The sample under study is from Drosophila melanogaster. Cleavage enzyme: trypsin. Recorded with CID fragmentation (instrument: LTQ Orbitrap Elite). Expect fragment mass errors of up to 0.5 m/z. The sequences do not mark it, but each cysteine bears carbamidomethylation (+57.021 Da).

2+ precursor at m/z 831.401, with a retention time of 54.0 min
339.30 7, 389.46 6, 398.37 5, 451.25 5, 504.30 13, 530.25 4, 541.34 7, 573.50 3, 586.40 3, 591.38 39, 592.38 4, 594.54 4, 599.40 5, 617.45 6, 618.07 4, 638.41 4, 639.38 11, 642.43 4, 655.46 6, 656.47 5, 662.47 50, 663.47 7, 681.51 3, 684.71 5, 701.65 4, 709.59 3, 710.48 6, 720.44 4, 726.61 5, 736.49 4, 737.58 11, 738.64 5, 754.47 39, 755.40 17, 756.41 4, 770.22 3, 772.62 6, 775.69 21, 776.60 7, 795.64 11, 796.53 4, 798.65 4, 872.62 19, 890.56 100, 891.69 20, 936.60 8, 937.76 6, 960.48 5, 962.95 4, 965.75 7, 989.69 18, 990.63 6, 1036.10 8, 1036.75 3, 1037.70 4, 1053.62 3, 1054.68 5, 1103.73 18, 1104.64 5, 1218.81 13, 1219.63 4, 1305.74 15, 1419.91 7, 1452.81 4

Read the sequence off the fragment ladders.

A precursor at m/z 831.401 with charge 2+ means a neutral mass of 1660.787 Da.

y ions read from the C-terminal end; the starting point is water plus a proton (19.018):
y(n) 389.46: +370.44 = a gap, not read here
y(n) 504.30: +114.84 = D
y(n) 591.38: +87.08 = S
y(n) 662.47: +71.09 = A
y(n) 775.69: +113.22 = L/I
y(n) 890.56: +114.87 = maybe D
y(n) 989.69: +99.13 = V
y(n) 1103.73: +114.04 = N
y(n) 1218.81: +115.08 = D
y(n) 1305.74: +86.93 = S
y(n) 1419.91: +114.17 = N
Intact peptide (MH+) less the final y ion: 241.88 = a gap consistent with E + L/I, or K/Q + N

Reading, N- to C-terminus: {241.88}NSDNV{114.87}LASD{370.44} (unresolved stretches are given as masses). L = Leu or Ile.

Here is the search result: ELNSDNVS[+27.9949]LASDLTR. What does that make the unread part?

241.88 = EL (calculated 242.127)
114.87 = S[+27.9949] (calculated 115.027)
370.44 = LTR (calculated 370.233)
The whole peptide comes to 1660.790 Da, against 1660.787 measured.

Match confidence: 0.90
Assignments: 389.46 = y(3), 504.30 = y(4), 591.38 = y(5), 662.47 = y(6), 775.69 = y(7), 890.56 = y(8), 989.69 = y(9), 1103.73 = y(10), 1218.81 = y(11), 1305.74 = y(12), 1419.91 = y(13), 710.48 = y(13)++, 772.62 = b(7), 573.50 = y(5)-H2O, 872.62 = y(8)-H2O, 339.30 = b(3)-H2O, 541.34 = b(5)-H2O, 655.46 = b(6)-H2O, 754.47 = b(7)-H2O, 1053.62 = b(10)-H2O, 1054.68 = b(10)-NH3, 592.38 = y(5) isotope, 663.47 = y(6) isotope, 755.40 = b(7)-H2O isotope, 776.60 = y(7) isotope, 891.69 = y(8) isotope, 990.63 = y(9) isotope, 1104.64 = y(10) isotope, 1219.63 = y(11) isotope